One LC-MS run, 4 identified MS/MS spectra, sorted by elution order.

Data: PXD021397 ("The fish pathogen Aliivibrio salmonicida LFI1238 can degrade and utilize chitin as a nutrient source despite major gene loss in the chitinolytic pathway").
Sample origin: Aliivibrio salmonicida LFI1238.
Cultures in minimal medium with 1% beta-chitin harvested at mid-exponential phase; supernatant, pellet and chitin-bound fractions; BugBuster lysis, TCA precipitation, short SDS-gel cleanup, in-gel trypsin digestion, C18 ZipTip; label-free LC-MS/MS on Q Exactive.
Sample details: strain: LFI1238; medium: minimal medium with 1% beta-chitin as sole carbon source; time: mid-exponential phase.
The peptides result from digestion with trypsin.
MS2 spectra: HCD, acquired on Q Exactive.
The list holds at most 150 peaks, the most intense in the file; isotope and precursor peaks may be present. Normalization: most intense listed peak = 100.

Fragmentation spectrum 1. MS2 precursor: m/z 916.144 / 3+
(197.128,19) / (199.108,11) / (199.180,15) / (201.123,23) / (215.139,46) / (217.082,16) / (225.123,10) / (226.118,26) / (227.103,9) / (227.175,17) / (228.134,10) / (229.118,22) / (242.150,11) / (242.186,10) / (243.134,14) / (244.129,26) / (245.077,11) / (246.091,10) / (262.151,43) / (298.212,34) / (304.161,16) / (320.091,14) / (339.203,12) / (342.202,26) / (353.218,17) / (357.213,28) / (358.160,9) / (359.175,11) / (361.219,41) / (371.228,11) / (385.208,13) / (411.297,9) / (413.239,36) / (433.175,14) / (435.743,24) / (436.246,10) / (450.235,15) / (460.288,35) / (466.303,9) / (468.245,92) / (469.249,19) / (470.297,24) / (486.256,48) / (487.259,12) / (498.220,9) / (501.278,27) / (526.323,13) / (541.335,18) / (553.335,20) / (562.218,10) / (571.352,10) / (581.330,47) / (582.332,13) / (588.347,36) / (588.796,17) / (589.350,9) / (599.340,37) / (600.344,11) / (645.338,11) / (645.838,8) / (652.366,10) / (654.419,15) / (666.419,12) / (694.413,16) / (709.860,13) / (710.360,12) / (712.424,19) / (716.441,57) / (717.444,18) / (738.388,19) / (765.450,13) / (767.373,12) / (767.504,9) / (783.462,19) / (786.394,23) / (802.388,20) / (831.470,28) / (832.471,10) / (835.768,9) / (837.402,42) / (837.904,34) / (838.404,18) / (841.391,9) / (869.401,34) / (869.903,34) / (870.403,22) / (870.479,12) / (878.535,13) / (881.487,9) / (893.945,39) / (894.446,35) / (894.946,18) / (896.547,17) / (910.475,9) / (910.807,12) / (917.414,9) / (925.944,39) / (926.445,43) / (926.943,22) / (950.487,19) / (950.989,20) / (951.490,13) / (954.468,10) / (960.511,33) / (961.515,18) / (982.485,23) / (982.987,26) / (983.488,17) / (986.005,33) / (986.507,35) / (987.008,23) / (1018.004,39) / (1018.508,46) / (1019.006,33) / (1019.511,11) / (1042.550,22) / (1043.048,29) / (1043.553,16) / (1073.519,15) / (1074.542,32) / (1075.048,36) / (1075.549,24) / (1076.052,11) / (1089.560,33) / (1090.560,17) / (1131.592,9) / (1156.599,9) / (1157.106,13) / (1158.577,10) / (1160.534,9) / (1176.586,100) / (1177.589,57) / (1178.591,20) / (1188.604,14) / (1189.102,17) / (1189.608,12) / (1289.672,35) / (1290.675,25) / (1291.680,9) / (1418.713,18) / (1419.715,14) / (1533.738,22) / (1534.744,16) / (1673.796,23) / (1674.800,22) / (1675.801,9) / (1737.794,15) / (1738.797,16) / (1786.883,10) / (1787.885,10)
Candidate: ELKDIIAILGM(+15.99)DELSEEDKQVVSR
How sure: very strong
Mods: oxidation on M11
Backbone bonds with an ion: 20 of 23
Order taken from the database: E1-L2, G10-M11, S23-R24
Fragment assignments: y10 at 1176.586; b4-H2O at 468.245; y10 M+1 at 1177.589; y6 at 716.441; b4 at 486.256; b5-H2O at 581.330; a2 at 215.139; y18++ M+1 at 1018.508; y2 at 262.151; y16++ M+1 at 926.445; y15-CH4SO++ at 837.402; y3 at 361.219; y16-CH4SO++ at 893.945; y18++ at 1018.004; y16++ at 925.944; b5 at 599.340; y19++ M+1 at 1075.048; int(DIIA) at 413.239; y5 at 588.347; y16-CH4SO++ M+1 at 894.446; y4 at 460.288; y11 at 1289.672; y18-CH4SO++ M+1 at 986.507; int(IIA) at 298.212; y15++ M+1 at 869.903; y15-CH4SO++ M+1 at 837.904; y15++ at 869.401; y18-CH4SO++ at 986.005; y8 at 960.511; y9 at 1089.560; y18++ M+2 at 1019.006; y19++ at 1074.542; y19-CH4SO++ M+1 at 1043.048; int(LKD) at 357.213; y7 at 831.470; int(KD) at 244.129; y17++ M+1 at 982.987; int(DII) at 342.202; y11 M+1 at 1290.675; y19++ M+2 at 1075.549; int(LKDI) at 470.297; y17++ at 982.485; int(LS) at 201.123; y15-CH4SO at 1673.796; y18-CH4SO++ M+2 at 987.008; int(DI) at 229.118; y15-CH4SO M+1 at 1674.800; y15++ M+2 at 870.403; y16++ M+2 at 926.943; y13 at 1533.738; y19-CH4SO++ at 1042.550; y10 M+2 at 1178.591; y17-CH4SO++ M+1 at 950.989; b4-H2O M+1 at 469.249; y17-CH4SO++ at 950.487; b6 at 712.424; b7 at 783.462; y6 M+1 at 717.444; y12 at 1418.713; y15-CH4SO++ M+2 at 838.404; y16-CH4SO++ M+2 at 894.946; y8 M+1 at 961.515; y10++ at 588.796; int(II) at 227.175; b3-H2O at 353.218; y21++ M+1 at 1189.102; y9 M+1 at 1090.560; b8 at 896.547; y17++ M+2 at 983.488; y19-CH4SO++ M+2 at 1043.553; b6-H2O at 694.413; y13 M+1 at 1534.744; y15 M+1 at 1738.797; int(SE) at 217.082; int(II-CO) at 199.180; y15 at 1737.794; y12 M+1 at 1419.715; int(LGM(+15.99)D) at 433.175; y21++ at 1188.604; b2 at 243.134; int(GM(+15.99)D) at 320.091; y17-CH4SO++ M+2 at 951.490; b5-H2O M+1 at 582.332; y21-CH4SO++ M+1 at 1157.106; b8-H2O at 878.535; b7-H2O at 765.450; y12++ at 709.860; y21++ M+2 at 1189.608; y12++ M+1 at 710.360; y13++ at 767.373; b4 M+1 at 487.259; parent-NH3+++ M+1 at 910.807; b3 at 371.228; b5 M+1 at 600.344; y18++ M+3 at 1019.511; y19++ M+3 at 1076.052; int(DE) at 245.077; y11++ at 645.338; int(LK) at 242.186; y16-CH4SO M+1 at 1787.885; y16-CH4SO at 1786.883; y7 M+1 at 832.471; int(QV) at 228.134; y10-H2O at 1158.577; b2-H2O at 225.123; y5 M+1 at 589.350; y21-CH4SO++ at 1156.599; parent-NH3+++ at 910.475; int(IIAI) at 411.297; int(DEL) at 358.160; y15-CH4SO M+2 at 1675.801; y11 M+2 at 1291.680; y11++ M+1 at 645.838

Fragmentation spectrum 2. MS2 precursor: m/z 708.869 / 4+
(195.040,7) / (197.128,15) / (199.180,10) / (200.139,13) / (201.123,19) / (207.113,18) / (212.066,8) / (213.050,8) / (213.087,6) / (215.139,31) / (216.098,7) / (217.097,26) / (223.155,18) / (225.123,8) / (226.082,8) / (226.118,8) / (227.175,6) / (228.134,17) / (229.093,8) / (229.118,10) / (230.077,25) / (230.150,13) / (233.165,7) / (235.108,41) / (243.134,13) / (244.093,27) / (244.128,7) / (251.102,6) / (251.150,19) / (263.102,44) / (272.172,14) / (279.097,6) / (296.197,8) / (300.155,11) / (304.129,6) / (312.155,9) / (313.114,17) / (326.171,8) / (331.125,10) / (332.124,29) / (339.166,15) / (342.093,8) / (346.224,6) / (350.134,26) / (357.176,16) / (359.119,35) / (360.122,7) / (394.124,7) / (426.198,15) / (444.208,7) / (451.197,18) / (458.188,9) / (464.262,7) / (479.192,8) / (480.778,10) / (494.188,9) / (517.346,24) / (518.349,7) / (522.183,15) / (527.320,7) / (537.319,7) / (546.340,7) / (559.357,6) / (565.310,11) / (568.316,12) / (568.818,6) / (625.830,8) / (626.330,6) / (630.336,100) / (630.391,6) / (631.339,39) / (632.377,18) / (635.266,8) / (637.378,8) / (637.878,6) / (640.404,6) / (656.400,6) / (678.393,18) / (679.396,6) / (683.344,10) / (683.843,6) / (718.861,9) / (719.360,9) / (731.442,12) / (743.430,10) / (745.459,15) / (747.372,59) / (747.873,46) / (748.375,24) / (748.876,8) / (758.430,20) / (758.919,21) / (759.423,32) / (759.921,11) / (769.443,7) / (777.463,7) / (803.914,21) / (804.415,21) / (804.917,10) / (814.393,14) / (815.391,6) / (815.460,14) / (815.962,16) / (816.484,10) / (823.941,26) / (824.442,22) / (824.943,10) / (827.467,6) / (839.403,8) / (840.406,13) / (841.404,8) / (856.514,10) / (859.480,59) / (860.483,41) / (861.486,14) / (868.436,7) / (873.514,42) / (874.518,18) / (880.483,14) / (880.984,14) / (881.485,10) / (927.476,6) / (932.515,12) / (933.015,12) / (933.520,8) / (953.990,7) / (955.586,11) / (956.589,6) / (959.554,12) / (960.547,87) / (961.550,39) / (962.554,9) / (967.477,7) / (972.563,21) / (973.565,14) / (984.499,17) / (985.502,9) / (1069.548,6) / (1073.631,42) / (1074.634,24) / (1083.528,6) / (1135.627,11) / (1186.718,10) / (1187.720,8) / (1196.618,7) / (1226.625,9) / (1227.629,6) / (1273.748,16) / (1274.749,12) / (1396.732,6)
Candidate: DNEVDKILGLEIGADDYITKPFNPR
How sure: very strong
Mods: none
Backbone bonds with an ion: 18 of 24
Order taken from the database: D1-N2, D5-I7, P21-N23, P24-R25
Fragment assignments: y5 at 630.336; y13++ at 747.372; y7 at 859.480; y13++ M+1 at 747.873; y7 M+1 at 860.483; y5 M+1 at 631.339; b3 at 359.119; int(GAD) at 244.093; b2 at 230.077; y13++ M+2 at 748.375; y14++ at 803.914; y8 at 972.563; y14++ M+1 at 804.415; y6 at 758.430; b9 at 984.499; int(IGAD) at 357.176; y7 M+2 at 861.486; y2 at 272.172; b7 at 814.393; y8 M+1 at 973.565; b16-H2O++ at 840.406; y9++ at 568.316; int(GLE) at 300.155; y9 at 1135.627; y14++ M+2 at 804.917; y11++ at 683.344; a3 at 331.125; b11 at 1226.625; y12++ M+1 at 719.360; b9 M+1 at 985.502; y12++ at 718.861; b4 at 458.188; b3-NH3 at 342.093; y13++ M+3 at 748.876; b2-H2O at 212.066; b2-NH3 at 213.050; y10++ at 625.830; b9-NH3 at 967.477; int(DDY) at 394.124; b3 M+1 at 360.122; y15++ at 868.436; y11++ M+1 at 683.843; y10++ M+1 at 626.330; b8 at 927.476; b11 M+1 at 1227.629; b13 at 1396.732; y9++ M+1 at 568.818; b7 M+1 at 815.391
Probably mixed in: NNVEC(+57.02)IIGNGVVLSPDALLK/3 at m/z 709.05, with b2 at 229.093; y6 at 656.400; y7 at 743.430; y8 at 856.514; y9 at 955.586

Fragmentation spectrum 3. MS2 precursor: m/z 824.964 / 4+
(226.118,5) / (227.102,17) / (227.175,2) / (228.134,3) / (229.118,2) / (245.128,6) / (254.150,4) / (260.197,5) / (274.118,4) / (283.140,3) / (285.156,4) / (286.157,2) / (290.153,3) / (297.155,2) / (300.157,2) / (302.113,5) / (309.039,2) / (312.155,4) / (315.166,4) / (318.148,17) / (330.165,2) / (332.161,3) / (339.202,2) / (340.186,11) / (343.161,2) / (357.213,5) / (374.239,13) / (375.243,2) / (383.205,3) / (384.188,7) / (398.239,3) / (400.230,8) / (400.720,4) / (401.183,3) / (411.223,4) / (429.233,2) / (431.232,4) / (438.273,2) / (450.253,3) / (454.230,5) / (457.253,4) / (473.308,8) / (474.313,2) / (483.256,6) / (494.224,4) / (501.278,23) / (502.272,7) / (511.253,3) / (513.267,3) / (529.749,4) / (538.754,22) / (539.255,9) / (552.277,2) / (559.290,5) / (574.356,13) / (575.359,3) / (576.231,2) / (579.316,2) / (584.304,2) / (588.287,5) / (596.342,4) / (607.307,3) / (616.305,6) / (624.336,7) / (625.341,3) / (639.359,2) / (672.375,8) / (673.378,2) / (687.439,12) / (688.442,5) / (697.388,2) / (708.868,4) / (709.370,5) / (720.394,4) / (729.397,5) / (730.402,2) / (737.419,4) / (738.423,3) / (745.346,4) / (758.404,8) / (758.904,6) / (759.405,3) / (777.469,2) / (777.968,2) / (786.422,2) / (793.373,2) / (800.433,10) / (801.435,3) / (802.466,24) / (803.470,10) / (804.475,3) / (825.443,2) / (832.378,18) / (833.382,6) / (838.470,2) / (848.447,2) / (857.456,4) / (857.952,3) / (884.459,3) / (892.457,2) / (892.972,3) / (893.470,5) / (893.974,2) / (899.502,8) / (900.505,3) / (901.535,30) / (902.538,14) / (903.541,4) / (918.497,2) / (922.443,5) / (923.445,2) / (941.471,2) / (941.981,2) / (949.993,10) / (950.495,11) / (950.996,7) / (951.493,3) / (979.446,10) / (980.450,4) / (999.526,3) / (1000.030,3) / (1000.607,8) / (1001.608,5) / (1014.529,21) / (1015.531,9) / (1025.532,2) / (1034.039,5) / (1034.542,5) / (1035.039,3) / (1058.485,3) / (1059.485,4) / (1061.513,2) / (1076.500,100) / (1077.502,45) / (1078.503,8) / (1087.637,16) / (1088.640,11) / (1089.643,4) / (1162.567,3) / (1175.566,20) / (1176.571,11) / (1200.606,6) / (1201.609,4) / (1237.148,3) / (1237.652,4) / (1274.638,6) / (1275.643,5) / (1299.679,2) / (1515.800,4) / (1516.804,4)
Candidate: VIPELNGLLTGM(+15.99)AFRVPTANVSVVDLTVNLK
How sure: strong
Mods: oxidation on M12
Backbone bonds with an ion: 9 of 30
Order taken from the database: V1-V21, L30-K31
Fragment assignments: y8 at 901.535; y7 at 802.466; y10 at 1087.637; y8 M+1 at 902.538; y3 at 374.239; y5 at 574.356; y6 at 687.439; y10 M+1 at 1088.640; y7 M+1 at 803.470; y4 at 473.308; y9 at 1000.607; y6 M+1 at 688.442; y3-NH3 at 357.213; y9 M+1 at 1001.608; y2 at 260.197; y8 M+2 at 903.541; y10 M+2 at 1089.643; y5 M+1 at 575.359; y7 M+2 at 804.475; y3 M+1 at 375.243; y4 M+1 at 474.313

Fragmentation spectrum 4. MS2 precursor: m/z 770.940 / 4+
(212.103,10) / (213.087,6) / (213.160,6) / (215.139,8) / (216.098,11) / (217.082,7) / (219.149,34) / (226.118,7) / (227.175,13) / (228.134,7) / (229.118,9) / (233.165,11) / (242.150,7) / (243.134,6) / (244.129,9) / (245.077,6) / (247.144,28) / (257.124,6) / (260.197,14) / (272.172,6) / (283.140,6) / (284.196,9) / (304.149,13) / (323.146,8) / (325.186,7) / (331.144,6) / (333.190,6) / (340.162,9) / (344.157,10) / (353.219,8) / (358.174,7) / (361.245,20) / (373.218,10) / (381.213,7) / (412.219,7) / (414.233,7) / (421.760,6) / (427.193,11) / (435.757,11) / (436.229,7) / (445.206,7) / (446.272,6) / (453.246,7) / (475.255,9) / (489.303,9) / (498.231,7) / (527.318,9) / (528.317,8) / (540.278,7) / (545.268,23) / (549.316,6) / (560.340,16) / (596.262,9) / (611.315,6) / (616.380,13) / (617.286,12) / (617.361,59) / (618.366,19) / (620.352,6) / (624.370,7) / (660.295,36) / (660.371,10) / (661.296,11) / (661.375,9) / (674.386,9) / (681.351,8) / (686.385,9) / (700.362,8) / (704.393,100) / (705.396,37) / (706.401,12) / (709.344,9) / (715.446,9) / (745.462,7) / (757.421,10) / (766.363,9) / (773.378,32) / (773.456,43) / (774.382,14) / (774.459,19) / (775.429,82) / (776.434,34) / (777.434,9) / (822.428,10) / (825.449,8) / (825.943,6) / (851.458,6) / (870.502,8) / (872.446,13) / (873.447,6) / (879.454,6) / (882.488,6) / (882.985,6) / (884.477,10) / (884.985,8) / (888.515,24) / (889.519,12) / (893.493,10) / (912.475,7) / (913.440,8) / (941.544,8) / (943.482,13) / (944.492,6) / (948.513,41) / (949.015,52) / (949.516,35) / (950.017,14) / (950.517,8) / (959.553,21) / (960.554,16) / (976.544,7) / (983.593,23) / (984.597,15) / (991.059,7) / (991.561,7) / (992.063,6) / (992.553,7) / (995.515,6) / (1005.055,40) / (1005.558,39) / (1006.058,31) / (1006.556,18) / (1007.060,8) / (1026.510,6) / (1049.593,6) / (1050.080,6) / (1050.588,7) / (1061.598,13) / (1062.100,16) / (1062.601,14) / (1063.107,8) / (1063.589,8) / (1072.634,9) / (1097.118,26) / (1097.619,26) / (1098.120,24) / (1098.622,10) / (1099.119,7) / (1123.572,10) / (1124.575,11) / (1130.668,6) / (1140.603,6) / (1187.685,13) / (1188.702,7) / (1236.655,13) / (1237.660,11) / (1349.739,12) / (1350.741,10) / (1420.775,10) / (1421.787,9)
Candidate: VFLDKGLPIFGIC(+57.02)LGHQILALASGAQTIK
How sure: very strong
Mods: carbamidomethylation on C13
Backbone bonds with an ion: 20 of 28
Order taken from the database: V1-F2, L3-D4, K5-G6, I12-H16, I28-K29
Fragment assignments: y7 at 704.393; y8 at 775.429; y6 at 617.361; b17++ M+1 at 949.015; b7 at 773.456; b17++ at 948.513; b18++ at 1005.055; b18++ M+1 at 1005.558; y7 M+1 at 705.396; b17++ M+2 at 949.516; y8 M+1 at 776.434; a2 at 219.149; b18++ M+2 at 1006.058; b2 at 247.144; b20++ M+1 at 1097.619; b20++ at 1097.118; b20++ M+2 at 1098.120; y9 at 888.515; b9 at 983.593; y10 at 959.553; y3 at 361.245; b7 M+1 at 774.459; y6 M+1 at 618.366; b18++ M+3 at 1006.556; b19++ M+1 at 1062.100; y5 at 560.340; y10 M+1 at 960.554; b9 M+1 at 984.597; b19++ M+2 at 1062.601; b17++ M+3 at 950.017; y2 at 260.197; b19++ at 1061.598; b11 at 1187.685; int(IL) at 227.175; y9 M+1 at 889.519; y7 M+2 at 706.401; b8++ at 435.757; int(ASG) at 216.098; int(SGAQ) at 344.157; b6 at 660.371; y8-H2O at 757.421; b20++ M+3 at 1098.622; b16++ at 884.477; y8 M+2 at 777.434; y4 at 489.303; int(LD) at 229.118; y11 at 1072.634; y7-H2O at 686.385; b6 M+1 at 661.375; b4 at 475.255; int(DK) at 244.129; int(TI) at 215.139; int(GHQ) at 323.146; b8 at 870.502; y10-H2O at 941.544; int(PIFGI) at 528.317; b19++ M+3 at 1063.107; b16++ M+1 at 884.985; int(LDKG) at 414.233; int(LGHQ) at 436.229; int(QI) at 242.150; int(GAQT) at 358.174; a7 at 745.462; int(GIC(+57.02)) at 331.144; b10 at 1130.668; int(GAQ) at 257.124